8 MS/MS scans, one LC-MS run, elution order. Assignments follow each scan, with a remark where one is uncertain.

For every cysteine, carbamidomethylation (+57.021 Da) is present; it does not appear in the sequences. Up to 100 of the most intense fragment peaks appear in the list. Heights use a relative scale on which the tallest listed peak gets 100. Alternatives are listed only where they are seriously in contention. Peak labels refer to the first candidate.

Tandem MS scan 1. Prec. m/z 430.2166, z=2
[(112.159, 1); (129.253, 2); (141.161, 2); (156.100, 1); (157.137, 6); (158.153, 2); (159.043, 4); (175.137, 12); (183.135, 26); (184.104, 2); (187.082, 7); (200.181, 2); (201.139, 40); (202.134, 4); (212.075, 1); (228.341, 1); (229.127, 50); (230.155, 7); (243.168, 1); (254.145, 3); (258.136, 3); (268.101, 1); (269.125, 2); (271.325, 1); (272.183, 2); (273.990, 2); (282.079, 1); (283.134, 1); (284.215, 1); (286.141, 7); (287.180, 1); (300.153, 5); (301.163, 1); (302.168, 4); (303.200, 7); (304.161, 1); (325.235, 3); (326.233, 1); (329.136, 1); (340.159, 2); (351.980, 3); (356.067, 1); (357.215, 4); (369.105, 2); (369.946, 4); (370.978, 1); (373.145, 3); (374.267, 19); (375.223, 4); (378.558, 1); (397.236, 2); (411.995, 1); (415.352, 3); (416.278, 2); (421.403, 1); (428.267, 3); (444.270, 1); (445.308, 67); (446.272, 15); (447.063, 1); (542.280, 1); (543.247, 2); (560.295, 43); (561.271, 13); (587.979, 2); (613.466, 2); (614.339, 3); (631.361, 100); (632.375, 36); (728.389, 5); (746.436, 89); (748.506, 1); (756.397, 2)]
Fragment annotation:
300.153	b3
543.247	y5-NH3
Peptide: LDADAAQR, probability 0.60

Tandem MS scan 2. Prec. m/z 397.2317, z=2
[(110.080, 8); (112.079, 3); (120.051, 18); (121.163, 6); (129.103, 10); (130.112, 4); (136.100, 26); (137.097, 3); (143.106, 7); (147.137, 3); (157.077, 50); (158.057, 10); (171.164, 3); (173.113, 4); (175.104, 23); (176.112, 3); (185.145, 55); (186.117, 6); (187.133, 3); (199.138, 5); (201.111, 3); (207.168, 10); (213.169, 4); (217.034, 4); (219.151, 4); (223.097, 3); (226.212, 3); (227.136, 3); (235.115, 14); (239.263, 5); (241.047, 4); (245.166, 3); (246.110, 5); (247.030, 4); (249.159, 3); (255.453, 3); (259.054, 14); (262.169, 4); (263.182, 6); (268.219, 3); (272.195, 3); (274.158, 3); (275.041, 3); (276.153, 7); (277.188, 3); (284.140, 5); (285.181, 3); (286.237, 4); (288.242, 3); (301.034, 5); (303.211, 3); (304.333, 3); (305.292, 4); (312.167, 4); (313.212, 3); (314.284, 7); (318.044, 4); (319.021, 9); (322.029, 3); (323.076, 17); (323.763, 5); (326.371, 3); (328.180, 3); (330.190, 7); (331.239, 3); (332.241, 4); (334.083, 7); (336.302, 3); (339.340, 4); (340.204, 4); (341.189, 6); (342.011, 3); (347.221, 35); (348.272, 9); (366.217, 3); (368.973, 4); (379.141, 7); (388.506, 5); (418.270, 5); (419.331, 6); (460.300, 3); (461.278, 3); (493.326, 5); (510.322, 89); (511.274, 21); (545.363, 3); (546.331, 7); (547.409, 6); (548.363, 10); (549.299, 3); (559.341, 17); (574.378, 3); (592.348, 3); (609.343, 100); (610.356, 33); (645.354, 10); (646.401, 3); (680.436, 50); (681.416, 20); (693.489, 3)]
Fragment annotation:
609.343	y5
Peptide: LAVYATR, probability 0.60

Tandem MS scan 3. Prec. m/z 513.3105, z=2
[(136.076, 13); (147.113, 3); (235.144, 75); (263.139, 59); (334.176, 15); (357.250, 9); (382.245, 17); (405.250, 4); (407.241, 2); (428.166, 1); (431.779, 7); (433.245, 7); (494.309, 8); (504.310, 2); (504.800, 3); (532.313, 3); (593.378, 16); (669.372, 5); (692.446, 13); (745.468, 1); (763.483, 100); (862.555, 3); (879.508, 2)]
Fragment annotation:
136.076	imm Y
147.113	y1
235.144	a2
263.139	b2
334.176	b3
357.250	y3
382.245	y7++
405.250	a4
407.241	int(AVVH)
431.779	y8++
433.245	b4
494.309	y4
504.310	parent-H2O++
504.800	parent-NH3++
532.313	b5
593.378	y5
669.372	b6
692.446	y6
763.483	y7
862.555	y8
879.508	b8
Peptide: YVAVVHPIK, probability 0.99
Chemical formula: C50H80N12O11
Calculated mass: 1024.6070 Da
Intensity explained: 99%
Order taken from the database: P7-I8

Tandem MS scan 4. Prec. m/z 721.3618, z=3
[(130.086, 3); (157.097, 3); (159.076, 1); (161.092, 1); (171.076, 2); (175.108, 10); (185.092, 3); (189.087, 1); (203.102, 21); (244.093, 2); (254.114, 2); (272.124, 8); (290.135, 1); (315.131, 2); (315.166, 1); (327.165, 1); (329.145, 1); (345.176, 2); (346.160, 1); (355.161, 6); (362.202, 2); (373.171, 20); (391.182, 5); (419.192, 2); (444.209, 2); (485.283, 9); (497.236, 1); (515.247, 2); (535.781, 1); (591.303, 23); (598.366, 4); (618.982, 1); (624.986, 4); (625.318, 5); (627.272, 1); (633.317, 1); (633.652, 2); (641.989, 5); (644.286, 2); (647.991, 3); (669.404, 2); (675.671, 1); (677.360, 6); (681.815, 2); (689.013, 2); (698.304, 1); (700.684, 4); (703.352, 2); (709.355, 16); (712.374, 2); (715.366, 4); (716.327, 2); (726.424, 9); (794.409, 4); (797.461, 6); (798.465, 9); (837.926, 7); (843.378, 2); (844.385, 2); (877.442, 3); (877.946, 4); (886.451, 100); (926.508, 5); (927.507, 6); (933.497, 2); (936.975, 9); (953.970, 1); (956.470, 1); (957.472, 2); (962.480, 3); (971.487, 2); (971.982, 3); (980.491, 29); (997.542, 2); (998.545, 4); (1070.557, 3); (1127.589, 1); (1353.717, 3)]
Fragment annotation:
130.086	y1-NH3
159.076	int(TG)
161.092	int(TS-CO)
171.076	int(TS-H2O)
175.108	a2
185.092	b2-H2O
189.087	int(TS)
203.102	b2
272.124	b3-H2O
290.135	b3
315.166	int(NVT)
345.176	y3-NH3
362.202	y3
373.171	b4-H2O
391.182	b4
419.192	int(PSFS)
535.781	y10++
624.986	y18+++
625.318	y18+++ isotope
677.360	y13++
794.409	y15++
837.926	y16++
877.442	y17-H2O++
877.946	y17-NH3++
886.451	y17++
933.497	y9
936.975	y18++
971.487	y19-H2O++
971.982	y19-NH3++
980.491	y19++
1070.557	y10
1353.717	y13
Peptide: TTSTPSFSPSVHNVTGTVSQK, probability 0.90
Chemical formula: C92H148N26O34
Calculated mass: 2161.0651 Da
Intensity explained: 62%
Order taken from the database: F7-S8, P9-V11, N13-V18, S19-K21

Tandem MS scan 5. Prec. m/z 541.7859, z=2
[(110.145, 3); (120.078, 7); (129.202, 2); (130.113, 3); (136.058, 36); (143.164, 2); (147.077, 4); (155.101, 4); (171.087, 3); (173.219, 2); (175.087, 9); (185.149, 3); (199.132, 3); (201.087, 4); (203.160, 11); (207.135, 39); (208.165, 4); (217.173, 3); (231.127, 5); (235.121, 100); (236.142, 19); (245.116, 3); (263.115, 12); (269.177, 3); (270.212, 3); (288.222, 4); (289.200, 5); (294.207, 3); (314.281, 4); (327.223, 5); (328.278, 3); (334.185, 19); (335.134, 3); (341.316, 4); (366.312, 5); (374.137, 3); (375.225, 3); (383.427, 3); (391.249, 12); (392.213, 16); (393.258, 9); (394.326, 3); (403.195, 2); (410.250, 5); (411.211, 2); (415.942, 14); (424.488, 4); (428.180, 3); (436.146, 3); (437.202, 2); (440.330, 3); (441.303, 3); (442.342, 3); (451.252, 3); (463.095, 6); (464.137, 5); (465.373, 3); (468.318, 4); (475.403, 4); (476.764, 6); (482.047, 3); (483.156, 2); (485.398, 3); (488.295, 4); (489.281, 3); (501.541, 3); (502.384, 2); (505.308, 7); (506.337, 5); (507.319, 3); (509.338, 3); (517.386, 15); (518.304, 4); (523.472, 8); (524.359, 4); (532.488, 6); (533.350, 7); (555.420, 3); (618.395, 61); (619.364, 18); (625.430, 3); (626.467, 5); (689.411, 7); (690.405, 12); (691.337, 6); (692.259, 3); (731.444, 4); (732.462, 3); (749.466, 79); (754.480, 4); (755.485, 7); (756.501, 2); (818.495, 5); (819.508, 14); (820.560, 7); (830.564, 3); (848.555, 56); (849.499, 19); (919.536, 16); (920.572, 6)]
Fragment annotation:
451.252	y8-H2O++
Peptide: YAVMTTQLR, probability 0.60

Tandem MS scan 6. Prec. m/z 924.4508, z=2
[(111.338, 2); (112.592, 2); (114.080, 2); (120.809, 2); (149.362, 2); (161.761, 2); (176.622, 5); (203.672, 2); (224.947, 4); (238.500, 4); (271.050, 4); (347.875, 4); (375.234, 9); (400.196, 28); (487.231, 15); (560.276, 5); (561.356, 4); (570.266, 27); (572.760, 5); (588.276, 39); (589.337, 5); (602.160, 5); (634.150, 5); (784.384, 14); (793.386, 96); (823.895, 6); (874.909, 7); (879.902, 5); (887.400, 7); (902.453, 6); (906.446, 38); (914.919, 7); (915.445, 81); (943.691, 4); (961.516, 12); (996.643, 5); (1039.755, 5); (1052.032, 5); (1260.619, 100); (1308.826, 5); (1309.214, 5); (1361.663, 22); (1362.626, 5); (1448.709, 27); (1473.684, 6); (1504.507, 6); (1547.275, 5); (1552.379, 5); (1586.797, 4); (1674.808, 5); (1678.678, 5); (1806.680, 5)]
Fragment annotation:
375.234	y3
400.196	b3
487.231	b4
570.266	b5-H2O
588.276	b5
589.337	y5
784.384	y14-H2O++
793.386	y14++
874.909	y15++
887.400	b8
915.445	parent-H2O++
961.516	y8
1260.619	y11
1361.663	y12
1448.709	y13
1473.684	b13
Peptide: VYHSTPSDLCVVDLSR, probability 0.99
Chemical formula: C79H126N22O27S
Calculated mass: 1846.8883 Da
Intensity explained: 73%
Order taken from the database: P6-D8, L9-V11, V12-D13, L14-R16

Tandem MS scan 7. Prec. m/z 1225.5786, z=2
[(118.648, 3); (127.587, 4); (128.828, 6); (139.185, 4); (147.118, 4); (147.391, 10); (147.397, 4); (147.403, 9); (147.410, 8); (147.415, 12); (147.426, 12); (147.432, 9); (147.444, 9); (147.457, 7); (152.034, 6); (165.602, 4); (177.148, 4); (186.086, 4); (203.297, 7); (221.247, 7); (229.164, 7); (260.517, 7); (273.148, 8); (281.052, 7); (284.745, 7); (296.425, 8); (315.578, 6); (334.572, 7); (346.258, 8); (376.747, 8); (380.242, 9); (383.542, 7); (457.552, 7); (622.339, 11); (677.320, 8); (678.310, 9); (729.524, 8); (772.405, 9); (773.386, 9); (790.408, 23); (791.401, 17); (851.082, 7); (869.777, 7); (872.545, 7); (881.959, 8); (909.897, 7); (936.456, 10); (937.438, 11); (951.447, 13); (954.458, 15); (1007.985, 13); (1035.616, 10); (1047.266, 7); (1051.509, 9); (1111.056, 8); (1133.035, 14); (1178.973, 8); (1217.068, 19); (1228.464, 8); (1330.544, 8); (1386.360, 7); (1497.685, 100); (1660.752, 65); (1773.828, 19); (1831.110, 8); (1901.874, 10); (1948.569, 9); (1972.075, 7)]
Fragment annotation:
186.086	b2
622.339	y6
677.320	b6
772.405	b7-H2O
773.386	b7-NH3
790.408	b7
936.456	b8-NH3
951.447	y16++
1007.985	y17++
1051.509	y18++
1133.035	y19++
1217.068	parent-NH3++
1497.685	y13
1660.752	y14
1773.828	y15
1901.874	y16
Peptide: ANYSLQIYPDESHYFTSSSLK, probability 0.90
Chemical formula: C111H160N26O37
Calculated mass: 2449.1438 Da
Intensity explained: 46%
Order taken from the database: A1-N2, P9-F15, T16-K21

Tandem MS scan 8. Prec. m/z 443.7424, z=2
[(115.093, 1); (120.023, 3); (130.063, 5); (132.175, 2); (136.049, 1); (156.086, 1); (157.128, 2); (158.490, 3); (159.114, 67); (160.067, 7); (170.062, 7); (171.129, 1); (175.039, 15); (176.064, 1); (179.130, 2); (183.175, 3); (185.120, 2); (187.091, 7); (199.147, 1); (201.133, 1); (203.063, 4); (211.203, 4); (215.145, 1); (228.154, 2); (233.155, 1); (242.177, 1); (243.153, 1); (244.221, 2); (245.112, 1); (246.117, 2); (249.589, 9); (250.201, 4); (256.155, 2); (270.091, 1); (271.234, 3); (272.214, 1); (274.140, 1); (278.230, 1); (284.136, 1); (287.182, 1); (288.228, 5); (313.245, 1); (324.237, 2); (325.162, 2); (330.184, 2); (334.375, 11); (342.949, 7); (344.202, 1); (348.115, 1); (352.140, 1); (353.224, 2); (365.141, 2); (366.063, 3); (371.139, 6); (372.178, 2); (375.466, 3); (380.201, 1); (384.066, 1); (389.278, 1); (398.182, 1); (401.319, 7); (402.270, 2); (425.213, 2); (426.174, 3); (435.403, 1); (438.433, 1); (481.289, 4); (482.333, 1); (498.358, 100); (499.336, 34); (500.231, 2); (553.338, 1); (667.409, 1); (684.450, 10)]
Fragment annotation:
203.063	b2
371.139	b3-H2O
Peptide: DSWPLLR, probability 0.45

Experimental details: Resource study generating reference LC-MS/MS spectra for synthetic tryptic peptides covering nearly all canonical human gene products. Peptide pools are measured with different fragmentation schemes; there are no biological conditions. Sample conditions: run type: standard. Precursor fragmentation: HCD. Material: synthetic peptides.